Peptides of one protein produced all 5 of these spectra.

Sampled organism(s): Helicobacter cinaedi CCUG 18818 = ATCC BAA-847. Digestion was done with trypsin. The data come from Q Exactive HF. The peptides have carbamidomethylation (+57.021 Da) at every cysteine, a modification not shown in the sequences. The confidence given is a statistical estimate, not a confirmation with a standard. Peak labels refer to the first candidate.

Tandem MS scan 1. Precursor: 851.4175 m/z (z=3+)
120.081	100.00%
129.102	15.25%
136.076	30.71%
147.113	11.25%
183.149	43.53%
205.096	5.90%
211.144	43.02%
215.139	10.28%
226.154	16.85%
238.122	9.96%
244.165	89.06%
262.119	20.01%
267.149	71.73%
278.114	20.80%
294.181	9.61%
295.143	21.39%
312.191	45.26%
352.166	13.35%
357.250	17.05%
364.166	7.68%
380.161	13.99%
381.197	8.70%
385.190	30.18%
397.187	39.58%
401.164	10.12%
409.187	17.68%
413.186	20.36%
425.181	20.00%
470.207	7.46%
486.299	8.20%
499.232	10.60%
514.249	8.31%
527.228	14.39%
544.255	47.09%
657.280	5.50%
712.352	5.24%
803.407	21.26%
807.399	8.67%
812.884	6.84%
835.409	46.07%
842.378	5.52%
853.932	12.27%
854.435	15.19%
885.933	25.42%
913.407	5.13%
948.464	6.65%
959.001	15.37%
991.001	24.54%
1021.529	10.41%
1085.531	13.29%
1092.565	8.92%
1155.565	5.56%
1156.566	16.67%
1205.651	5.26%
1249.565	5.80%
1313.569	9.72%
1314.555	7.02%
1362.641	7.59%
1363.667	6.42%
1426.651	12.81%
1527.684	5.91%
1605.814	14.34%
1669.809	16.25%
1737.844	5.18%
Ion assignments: 120.081 imm F; 129.102 y1-18; 136.076 imm Y; 147.113 y1; 183.149 internal-PI-28; 205.096 internal-FG; 211.144 internal-PI; 215.139 internal-IT; 226.154 y2-18; 244.165 y2; 262.119 internal-FGG; 267.149 a2; 278.114 internal-GGY; 294.181 internal-PIT-18; 295.143 b2; 312.191 internal-PIT; 352.166 b3; 357.250 y3; 401.164 internal-PSSE; 409.187 b4; 425.181 internal-FGGY; 514.249 internal-PSSEI; 803.407 y15-64^2; 835.409 y15^2; 853.932 y16-64^2; 854.435 y16-64^2 iso1; 885.933 y16^2; 948.464 y8; 959.001 y18-64^2; 991.001 y18^2; 1021.529 y9-64; 1085.531 y9; 1092.565 y10-64; 1156.566 y10; 1205.651 y11-64; 1605.814 y15-64; 1669.809 y15
Suggested sequence: FFGGYPITPSSEIAHEM[+15.9949]SVELPK (almost certain)

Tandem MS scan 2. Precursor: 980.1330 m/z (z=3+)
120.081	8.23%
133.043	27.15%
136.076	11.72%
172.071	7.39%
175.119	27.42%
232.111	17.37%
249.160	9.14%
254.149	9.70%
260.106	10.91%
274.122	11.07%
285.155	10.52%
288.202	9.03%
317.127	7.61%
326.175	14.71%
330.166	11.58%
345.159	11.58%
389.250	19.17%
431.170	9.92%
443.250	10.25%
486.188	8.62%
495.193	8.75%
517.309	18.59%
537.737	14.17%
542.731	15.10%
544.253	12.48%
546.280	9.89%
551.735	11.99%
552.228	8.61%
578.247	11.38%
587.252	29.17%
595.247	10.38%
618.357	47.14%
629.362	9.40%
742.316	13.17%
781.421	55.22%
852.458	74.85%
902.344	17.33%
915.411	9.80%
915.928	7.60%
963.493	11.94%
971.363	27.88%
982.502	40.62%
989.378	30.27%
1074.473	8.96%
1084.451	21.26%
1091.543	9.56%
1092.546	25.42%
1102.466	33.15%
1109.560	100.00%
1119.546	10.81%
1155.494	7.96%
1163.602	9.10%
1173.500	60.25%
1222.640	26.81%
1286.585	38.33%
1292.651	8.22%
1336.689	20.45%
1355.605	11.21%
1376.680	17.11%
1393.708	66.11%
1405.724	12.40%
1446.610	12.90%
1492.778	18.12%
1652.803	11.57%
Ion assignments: 120.081 imm F; 133.043 imm C(cam); 136.076 imm Y; 172.071 internal-GN; 175.119 y1; 232.111 internal-CV-28; 260.106 internal-CV; 274.122 internal-LC; 285.155 internal-GNL; 288.202 y2; 317.127 internal-CVG; 345.159 internal-ALC; 389.250 y3; 431.170 internal-CVGN; 486.188 b9-18^2; 495.193 b9^2; 517.309 y4; 542.731 b10-18^2; 546.280 y9-18^2; 551.735 b10^2; 578.247 b11-18^2; 587.252 b11^2; 595.247 b6; 618.357 y5; 742.316 b7; 781.421 y6; 852.458 y7; 902.344 b8; 915.411 b17^2; 963.493 y8-18; 971.363 b9-18; 989.378 b9; 1074.473 a10; 1084.451 b10-18; 1091.543 y9-18; 1102.466 b10; 1109.560 y9; 1155.494 b11-18; 1173.500 b11; 1222.640 y10; 1286.585 b12; 1336.689 y11; 1376.680 y12-17; 1393.708 y12; 1446.610 b13; 1492.778 y13; 1652.803 y14
Suggested sequence: SPTHGDFCSIALCVGNLQEAYTQTIR (almost certain)
Probably mixed in: SEILIIEASYVNPNSLAK [z=2] - 330.166 b3; 443.250 b4; 629.362 y6; 1163.602 y11; 1292.651 y12; 1405.724 y13

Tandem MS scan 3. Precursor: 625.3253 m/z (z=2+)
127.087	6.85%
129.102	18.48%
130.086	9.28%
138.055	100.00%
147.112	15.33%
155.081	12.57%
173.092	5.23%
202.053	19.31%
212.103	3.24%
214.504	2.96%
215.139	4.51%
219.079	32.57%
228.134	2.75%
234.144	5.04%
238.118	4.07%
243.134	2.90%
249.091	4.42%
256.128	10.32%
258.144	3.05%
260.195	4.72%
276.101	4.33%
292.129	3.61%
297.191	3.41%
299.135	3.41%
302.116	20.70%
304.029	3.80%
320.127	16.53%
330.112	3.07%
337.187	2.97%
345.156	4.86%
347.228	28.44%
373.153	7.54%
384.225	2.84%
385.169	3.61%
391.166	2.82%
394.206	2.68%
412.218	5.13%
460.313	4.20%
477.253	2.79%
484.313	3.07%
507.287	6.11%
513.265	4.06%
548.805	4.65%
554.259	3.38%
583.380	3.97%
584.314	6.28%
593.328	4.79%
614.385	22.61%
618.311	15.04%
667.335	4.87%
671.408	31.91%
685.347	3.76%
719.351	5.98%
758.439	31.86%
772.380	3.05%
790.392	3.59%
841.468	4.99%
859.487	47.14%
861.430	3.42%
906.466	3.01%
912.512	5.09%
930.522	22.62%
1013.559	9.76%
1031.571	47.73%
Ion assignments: 129.102 y1-18; 130.086 y1-17; 147.112 y1; 155.081 b2-64; 173.092 internal-TA; 212.103 internal-GPG; 219.079 b2; 249.091 internal-M[+15.9949]T; 256.128 b3-64; 258.144 internal-GIS; 260.195 y2; 292.129 a3; 299.135 internal-SGPG; 302.116 b3-18; 320.127 b3; 347.228 y3; 373.153 b4-18; 391.166 b4; 460.313 y4; 507.287 y11-18^2; 593.328 precursor-64^2; 614.385 y6; 671.408 y7; 758.439 y8; 841.468 y9-18; 859.487 y9; 912.512 y10-18; 930.522 y10; 1013.559 y11-18; 1031.571 y11
Suggested sequence: AM[+15.9949]TATSGPGISLK (almost certain)

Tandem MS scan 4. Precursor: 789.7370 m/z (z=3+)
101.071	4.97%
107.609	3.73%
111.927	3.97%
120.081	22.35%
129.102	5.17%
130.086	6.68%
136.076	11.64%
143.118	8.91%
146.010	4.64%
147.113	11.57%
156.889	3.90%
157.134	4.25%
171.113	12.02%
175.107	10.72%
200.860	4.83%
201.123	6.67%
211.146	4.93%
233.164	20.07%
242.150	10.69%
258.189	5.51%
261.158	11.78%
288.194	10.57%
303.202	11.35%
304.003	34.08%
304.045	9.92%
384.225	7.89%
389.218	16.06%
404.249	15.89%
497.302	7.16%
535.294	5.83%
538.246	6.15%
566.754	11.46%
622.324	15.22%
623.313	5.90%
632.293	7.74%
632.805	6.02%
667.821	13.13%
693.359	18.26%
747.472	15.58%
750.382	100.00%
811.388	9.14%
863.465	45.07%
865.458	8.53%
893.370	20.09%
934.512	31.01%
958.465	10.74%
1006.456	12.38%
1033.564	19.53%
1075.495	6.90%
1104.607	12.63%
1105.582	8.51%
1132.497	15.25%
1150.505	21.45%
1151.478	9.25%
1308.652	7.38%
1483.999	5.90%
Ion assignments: 101.071 imm Q; 120.081 imm F; 129.102 y1-18; 130.086 y1-17; 143.118 internal-GI-28; 147.113 y1; 171.113 internal-GI; 201.123 internal-IS; 233.164 a2; 242.150 internal-IQ; 261.158 b2; 303.202 y3; 389.218 b3; 404.249 y4; 535.294 y5; 622.324 y6; 693.359 y7; 750.382 y8; 863.465 y9; 893.370 b7; 934.512 y10; 1006.456 b8; 1033.564 y11; 1104.607 y12; 1132.497 b10-18; 1150.505 b10
Suggested sequence: FIQMEDEISGIAVALGASMTGVK (almost certain)

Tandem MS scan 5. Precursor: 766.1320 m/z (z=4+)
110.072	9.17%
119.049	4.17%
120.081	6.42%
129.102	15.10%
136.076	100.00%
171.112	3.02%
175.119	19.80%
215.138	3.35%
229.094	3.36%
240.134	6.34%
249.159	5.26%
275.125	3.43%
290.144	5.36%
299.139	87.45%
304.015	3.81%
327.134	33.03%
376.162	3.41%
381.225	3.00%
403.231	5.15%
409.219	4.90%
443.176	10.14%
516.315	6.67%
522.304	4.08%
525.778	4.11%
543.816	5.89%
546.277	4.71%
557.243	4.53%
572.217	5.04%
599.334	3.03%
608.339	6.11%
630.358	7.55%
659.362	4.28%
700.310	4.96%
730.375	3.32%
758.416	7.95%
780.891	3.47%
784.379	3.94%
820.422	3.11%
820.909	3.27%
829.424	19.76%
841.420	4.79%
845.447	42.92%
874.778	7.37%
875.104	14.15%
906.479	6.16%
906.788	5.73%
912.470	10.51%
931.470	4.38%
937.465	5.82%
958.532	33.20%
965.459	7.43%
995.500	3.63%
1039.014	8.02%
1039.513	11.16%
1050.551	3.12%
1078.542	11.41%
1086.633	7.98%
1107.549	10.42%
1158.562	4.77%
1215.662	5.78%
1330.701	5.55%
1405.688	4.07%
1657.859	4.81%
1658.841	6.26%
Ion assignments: 110.072 imm H; 120.081 imm F; 136.076 imm Y; 171.112 internal-GL; 175.119 y1; 215.138 internal-IT; 275.125 internal-HH; 290.144 y2; 299.139 a2; 327.134 b2; 403.231 y3; 409.219 internal-TGLH; 443.176 internal-PTED; 516.315 y4; 543.816 y9^2; 572.217 internal-PTEDE; 599.334 y10-18^2; 608.339 y10^2; 630.358 y5; 700.310 internal-PTEDEK; 730.375 y12^2; 758.416 y6; 780.891 y13^2; 784.379 y21^3; 820.422 y14-18^2; 820.909 y14-17^2; 829.424 y14^2; 845.447 y7; 874.778 y24^3; 875.104 y24^3 iso1; 912.470 y25^3; 931.470 y16^2; 958.532 y8; 1039.014 y19^2; 1039.513 y19^2 iso1; 1086.633 y9; 1107.549 y20^2; 1215.662 y10; 1330.701 y11; 1657.859 y14
Suggested sequence: YYITGLHHGASGFPTEDEKLSQNLIDR (almost certain)

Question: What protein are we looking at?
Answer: 2-oxoglutarate-acceptor oxidoreductase subunit (oorA, A0AAI8MNW6).

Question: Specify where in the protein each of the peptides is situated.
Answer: FFGGYPITPSSEIAHEMSVELPK (23-45), FIQMEDEISGIAVALGASMTGVK (50-72), AMTATSGPGISLK (73-85), SPTHGDFCSIALCVGNLQEAYTQTIR (127-152), YYITGLHHGASGFPTEDEKLSQNLIDR (226-252).

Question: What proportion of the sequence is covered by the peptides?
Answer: 112 of 374 residues; coverage 30%.